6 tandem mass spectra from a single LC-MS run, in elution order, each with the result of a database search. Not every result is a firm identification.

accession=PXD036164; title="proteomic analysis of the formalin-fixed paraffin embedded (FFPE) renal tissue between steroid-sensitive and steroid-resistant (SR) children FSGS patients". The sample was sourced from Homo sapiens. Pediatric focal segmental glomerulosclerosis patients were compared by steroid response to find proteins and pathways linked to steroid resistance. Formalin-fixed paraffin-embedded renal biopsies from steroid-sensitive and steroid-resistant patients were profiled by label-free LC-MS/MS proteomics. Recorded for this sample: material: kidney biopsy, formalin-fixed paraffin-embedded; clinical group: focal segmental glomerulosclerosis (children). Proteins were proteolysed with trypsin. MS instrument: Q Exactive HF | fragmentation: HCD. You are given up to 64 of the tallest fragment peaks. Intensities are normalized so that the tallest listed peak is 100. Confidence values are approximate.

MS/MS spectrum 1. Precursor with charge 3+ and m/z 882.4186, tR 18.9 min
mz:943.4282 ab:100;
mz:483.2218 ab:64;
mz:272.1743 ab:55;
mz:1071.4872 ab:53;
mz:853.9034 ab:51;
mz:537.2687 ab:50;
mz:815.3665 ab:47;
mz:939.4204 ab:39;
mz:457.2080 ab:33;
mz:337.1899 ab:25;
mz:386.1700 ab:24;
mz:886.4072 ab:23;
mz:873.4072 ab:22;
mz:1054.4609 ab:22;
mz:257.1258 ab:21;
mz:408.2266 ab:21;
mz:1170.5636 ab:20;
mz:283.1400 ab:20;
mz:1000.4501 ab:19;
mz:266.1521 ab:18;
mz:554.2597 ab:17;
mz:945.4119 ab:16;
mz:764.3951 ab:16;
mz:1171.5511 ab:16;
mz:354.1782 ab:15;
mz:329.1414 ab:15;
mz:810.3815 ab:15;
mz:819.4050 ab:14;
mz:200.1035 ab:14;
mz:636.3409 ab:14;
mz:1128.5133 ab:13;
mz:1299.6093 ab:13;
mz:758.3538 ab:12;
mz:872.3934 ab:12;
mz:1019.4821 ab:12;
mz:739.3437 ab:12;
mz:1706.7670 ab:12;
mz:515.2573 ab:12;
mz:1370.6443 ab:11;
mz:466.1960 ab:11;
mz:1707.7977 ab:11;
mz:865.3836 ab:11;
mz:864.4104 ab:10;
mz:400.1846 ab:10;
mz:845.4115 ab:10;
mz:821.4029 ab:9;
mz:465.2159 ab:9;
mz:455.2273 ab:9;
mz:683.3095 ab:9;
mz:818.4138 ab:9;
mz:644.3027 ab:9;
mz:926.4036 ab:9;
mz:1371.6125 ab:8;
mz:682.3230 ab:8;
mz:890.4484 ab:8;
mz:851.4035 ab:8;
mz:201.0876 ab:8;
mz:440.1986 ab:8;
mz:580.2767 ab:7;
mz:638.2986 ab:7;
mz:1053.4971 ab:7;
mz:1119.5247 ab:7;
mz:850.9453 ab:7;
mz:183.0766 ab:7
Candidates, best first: {"[Carbamidomethyl]-AQEAPGQAEPPAAAEVQGAGNENEPR": "55%", "AQE[Carbamidomethyl]APGQAEPPAAAEVQGAGNENEPR": "15%"}
The site of the modification is ambiguous.
Peak assignments for the first candidate:
y2 +PR: 272.1743
y4 +NE: 515.2573
y5 +E: 644.3027
y6 +N: 758.3538
y7 +G: 815.3665
y8 +A: 886.4072
y9 +G: 943.4282
y10 +Q: 1071.4872
y11 +V: 1170.5636
y12 +E: 1299.6093
y13 +A: 1370.6443
y17++: 853.9034
b2 +[Carbamidomethyl]-AQ: 257.1258
b3 +E: 386.1700
b4 +A: 457.2080
b5 +P: 554.2597
b7 +GQ: 739.3437
b8 +A: 810.3815
b9 +E: 939.4204
y9-NH3: 926.4036
y10-NH3: 1054.4609
y17-NH3++: 845.4115
internal-EA-H2O: 183.0766
internal-QA: 200.1035
internal-EA: 201.0876
internal-PPA: 266.1521
internal-PGQ: 283.1400
internal-PPAA: 337.1899
internal-APGQ: 354.1782
internal-PPAAA: 408.2266
internal-PGQAE: 483.2218
internal-PPAAAE: 537.2687
internal-PGQAEP: 580.2767

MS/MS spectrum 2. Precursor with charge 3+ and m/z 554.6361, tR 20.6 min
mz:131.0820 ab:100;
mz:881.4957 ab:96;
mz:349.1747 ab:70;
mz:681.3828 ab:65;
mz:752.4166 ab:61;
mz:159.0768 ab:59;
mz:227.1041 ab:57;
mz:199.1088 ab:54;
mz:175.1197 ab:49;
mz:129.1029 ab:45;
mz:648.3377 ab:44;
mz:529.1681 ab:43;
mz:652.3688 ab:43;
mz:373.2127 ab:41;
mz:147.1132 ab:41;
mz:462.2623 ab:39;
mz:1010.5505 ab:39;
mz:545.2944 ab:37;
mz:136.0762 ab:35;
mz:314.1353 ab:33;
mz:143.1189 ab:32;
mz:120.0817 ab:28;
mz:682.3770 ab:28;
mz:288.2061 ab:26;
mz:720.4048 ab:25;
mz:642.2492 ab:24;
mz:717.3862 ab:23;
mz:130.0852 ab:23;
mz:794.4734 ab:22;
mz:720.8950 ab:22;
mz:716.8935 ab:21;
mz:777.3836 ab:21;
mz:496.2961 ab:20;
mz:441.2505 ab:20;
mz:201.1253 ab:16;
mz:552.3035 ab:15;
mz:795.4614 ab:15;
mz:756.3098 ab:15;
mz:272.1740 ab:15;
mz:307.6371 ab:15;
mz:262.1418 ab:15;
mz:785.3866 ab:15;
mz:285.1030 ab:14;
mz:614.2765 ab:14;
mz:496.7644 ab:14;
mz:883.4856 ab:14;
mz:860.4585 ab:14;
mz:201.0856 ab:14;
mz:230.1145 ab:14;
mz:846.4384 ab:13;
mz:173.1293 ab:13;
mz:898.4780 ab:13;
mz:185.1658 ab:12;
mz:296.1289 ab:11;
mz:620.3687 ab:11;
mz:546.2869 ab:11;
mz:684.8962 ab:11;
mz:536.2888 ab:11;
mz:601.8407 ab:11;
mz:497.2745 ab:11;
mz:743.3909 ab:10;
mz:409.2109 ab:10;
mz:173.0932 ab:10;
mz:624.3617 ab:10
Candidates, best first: {"SAAETVTK[Methyl]GGIM[Oxidation]LPEK": "85%"}
Calculated monoisotopic mass: 1660.8706 Da | Source protein: 10 kDa heat shock protein, mitochondrial (HSPE1, P61604) | Order not fixed by the main ion series: S1-A2, T7-K8, G9-L13, P14-E15
Peak assignments:
y1 +K: 147.1132
y3 +PE: 373.2127
y8: 860.4585
y10++ +TK[Methyl]: 552.3035
y11++ +V: 601.8407
y12++ +T: 652.3688
y13++ +E: 716.8935
y14++ +A: 752.4166
b2 +SA: 159.0768
b3 +A: 230.1145
y1-H2O: 129.1029
y1-NH3: 130.0852
y12-CH4SO++: 620.3687
y13-CH4SO++: 684.8962
b10-H2O: 898.4780
a2: 131.0820

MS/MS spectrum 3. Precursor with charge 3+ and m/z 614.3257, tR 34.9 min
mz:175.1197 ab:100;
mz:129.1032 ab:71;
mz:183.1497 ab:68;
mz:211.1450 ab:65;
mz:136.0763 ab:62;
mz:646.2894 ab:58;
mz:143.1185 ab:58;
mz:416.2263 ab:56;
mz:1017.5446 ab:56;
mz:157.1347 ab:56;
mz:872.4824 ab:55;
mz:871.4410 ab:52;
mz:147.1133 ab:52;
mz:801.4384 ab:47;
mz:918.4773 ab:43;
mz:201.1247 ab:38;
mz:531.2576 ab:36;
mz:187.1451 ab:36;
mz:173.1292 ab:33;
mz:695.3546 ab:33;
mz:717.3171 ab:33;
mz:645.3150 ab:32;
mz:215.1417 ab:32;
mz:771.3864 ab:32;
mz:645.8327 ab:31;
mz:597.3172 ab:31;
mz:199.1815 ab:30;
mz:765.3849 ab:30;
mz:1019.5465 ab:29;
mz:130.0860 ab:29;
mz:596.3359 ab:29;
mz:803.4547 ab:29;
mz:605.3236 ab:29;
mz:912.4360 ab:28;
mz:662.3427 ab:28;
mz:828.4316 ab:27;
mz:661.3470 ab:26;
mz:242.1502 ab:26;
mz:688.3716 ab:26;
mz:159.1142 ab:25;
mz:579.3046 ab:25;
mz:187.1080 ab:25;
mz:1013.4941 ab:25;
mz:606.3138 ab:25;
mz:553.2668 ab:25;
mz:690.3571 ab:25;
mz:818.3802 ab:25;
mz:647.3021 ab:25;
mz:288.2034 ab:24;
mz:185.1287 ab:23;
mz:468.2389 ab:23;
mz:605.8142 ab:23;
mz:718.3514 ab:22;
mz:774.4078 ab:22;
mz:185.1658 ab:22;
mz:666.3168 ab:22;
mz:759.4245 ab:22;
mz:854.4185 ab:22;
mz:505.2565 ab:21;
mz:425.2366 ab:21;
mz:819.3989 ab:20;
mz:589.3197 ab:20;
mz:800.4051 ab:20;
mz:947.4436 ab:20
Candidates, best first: {"VSLDVNH[Carbamidomethyl]FAPDELTVK": "30%", "VSLD[Carbamidomethyl]VNHFAPDELTVK": "5%"}
The site of the modification is ambiguous.
Peak assignments for the first candidate:
y1 +K: 147.1133
y7: 801.4384
y8 +A: 872.4824
y9 +F: 1019.5465
y13++: 771.3864
y15++ +SL: 871.4410
b2 +VS: 187.1080
y1-H2O: 129.1032
y1-NH3: 130.0860
a2: 159.1142

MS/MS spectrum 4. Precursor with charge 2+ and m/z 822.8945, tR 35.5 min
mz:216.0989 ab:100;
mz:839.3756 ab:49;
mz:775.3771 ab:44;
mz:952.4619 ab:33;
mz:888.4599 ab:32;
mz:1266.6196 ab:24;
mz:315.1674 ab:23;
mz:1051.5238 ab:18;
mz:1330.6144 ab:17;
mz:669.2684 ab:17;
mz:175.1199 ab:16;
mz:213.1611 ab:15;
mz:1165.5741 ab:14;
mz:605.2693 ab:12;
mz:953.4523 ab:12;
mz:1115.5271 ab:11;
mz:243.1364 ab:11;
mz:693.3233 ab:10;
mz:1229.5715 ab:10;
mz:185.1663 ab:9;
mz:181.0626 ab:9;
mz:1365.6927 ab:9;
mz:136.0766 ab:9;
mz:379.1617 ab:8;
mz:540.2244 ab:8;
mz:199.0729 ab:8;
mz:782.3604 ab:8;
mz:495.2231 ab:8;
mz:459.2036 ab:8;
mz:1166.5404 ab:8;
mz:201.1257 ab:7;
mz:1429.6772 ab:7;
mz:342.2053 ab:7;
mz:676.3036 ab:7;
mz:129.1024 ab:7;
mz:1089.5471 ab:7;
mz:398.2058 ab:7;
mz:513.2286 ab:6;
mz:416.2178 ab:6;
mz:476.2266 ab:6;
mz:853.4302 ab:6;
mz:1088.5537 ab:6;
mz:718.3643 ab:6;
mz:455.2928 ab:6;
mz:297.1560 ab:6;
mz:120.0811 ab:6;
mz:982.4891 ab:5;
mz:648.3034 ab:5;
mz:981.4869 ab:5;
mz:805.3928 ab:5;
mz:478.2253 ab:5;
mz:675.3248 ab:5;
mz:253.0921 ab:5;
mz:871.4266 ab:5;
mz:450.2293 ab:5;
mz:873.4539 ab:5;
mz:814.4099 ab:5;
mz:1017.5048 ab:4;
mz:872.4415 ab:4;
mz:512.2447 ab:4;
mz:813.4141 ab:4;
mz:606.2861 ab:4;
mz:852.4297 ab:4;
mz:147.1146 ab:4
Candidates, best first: {"SQVTNYLGIEW[Dioxidation]M[Oxidation]R": "90%"}
Calculated monoisotopic mass: 1643.7614 Da | Source protein: Glycine amidinotransferase, mitochondrial (GATM, P50440) | Order not fixed by the main ion series: S1-Q2, W11-M12
Peak assignments:
y1 +R: 175.1199
y3 +W[Dioxidation]M[Oxidation]: 540.2244
y4 +E: 669.2684
y5 +I: 782.3604
y6 +G: 839.3756
y7 +L: 952.4619
y8 +Y: 1115.5271
y9 +N: 1229.5715
y10 +T: 1330.6144
y11 +V: 1429.6772
b2 +SQ: 216.0989
b3 +V: 315.1674
b4 +T: 416.2178
b6 +NY: 693.3233
y3-CH4SO: 476.2266
y4-CH4SO: 605.2693
y6-CH4SO: 775.3771
y7-CH4SO: 888.4599
y8-CH4SO: 1051.5238
y9-CH4SO: 1165.5741
y9-H2O++: 606.2861
y10-CH4SO: 1266.6196
y11-CH4SO: 1365.6927
b2-NH3: 199.0729
b3-H2O: 297.1560
b4-H2O: 398.2058
b5-H2O: 512.2447
b5-NH3: 513.2286
b6-NH3: 676.3036
internal-VT: 201.1257
internal-IE: 243.1364
internal-TNY: 379.1617
imm(Y): 136.0766

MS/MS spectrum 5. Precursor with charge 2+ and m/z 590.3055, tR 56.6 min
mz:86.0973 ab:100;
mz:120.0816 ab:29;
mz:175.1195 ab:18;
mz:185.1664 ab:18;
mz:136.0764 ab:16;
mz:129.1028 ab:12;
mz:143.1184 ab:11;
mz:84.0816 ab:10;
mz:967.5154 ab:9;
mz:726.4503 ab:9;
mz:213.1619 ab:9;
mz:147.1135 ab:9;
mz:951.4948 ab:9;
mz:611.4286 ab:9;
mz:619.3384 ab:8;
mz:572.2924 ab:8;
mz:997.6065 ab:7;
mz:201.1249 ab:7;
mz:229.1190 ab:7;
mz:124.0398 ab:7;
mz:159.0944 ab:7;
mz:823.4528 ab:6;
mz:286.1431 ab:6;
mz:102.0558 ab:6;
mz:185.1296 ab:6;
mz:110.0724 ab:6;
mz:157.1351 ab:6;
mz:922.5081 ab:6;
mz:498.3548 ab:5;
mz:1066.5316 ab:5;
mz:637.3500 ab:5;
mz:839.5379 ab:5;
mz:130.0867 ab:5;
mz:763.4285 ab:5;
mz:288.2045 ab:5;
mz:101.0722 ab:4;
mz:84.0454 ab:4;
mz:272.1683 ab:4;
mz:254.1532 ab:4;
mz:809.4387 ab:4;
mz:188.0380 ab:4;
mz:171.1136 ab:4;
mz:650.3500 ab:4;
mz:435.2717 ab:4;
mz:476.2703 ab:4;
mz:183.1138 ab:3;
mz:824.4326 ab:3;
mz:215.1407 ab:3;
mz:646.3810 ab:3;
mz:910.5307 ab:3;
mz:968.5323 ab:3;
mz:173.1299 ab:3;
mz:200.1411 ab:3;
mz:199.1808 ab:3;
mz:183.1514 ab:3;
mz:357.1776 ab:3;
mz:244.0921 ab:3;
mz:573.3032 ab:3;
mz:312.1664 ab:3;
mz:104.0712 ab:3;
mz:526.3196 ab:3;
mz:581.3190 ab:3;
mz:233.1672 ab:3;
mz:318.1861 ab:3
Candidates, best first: {"LDGAWW[Oxidation]FLR": "75%"}
Peak assignments:
y1 +R: 175.1195
y2 +L: 288.2045
y3 +F: 435.2717
y4 +W[Oxidation]: 637.3500
y7 +GAW: 951.4948
y8 +D: 1066.5316
b2 +LD: 229.1190
b3 +G: 286.1431
b4 +A: 357.1776
y4-H2O: 619.3384
a2: 201.1249
internal-DGA: 244.0921
imm(L/I): 86.0973
imm(F): 120.0816
imm(W): 159.0944

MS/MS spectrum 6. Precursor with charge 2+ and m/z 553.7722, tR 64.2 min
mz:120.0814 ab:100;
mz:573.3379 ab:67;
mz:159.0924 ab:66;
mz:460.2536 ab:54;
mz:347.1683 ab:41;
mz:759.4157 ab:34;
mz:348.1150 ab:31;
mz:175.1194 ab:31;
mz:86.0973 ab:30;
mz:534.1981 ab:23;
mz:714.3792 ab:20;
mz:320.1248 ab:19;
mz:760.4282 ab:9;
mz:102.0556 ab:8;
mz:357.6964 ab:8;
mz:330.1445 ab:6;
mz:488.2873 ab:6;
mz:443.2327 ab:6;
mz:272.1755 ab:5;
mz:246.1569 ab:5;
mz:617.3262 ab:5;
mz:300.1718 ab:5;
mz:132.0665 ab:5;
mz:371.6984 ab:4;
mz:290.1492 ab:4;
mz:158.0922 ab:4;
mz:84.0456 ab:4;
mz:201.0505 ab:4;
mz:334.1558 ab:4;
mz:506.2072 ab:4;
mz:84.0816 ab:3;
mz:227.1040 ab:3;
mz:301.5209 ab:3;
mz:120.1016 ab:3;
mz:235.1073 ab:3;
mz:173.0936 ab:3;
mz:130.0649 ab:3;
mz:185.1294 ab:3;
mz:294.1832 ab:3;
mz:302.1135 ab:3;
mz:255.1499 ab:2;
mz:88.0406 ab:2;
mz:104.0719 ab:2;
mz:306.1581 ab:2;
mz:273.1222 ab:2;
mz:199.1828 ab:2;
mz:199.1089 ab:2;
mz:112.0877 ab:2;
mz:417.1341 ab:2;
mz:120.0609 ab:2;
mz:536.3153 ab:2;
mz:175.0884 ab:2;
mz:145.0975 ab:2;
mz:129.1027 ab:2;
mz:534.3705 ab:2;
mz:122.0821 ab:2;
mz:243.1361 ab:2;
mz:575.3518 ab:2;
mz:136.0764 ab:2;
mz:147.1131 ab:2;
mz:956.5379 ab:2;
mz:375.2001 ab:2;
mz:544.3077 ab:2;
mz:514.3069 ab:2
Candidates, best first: {"[Formyl]-GDFWLLGDR": "90%"}
Calculated monoisotopic mass: 1105.5193 Da | Order not fixed by the main ion series: G1-D2
Peak assignments:
y1 +R: 175.1194
y2 +D: 290.1492
y3 +G: 347.1683
y4 +L: 460.2536
y5 +L: 573.3379
y6 +W: 759.4157
b2 +[Formyl]-GD: 201.0505
b3 +F: 348.1150
b4 +W: 534.1981
y1-NH3: 158.0922
y2-NH3: 273.1222
y3-NH3: 330.1445
y4-NH3: 443.2327
y6-NH3++: 371.6984
a3: 320.1248
a4: 506.2072
internal-WL-CO: 272.1755
internal-WL: 300.1718
internal-FW: 334.1558
imm(L/I): 86.0973
imm(D): 88.0406
imm(R-NH3): 112.0877
imm(F): 120.0814
imm(W): 159.0924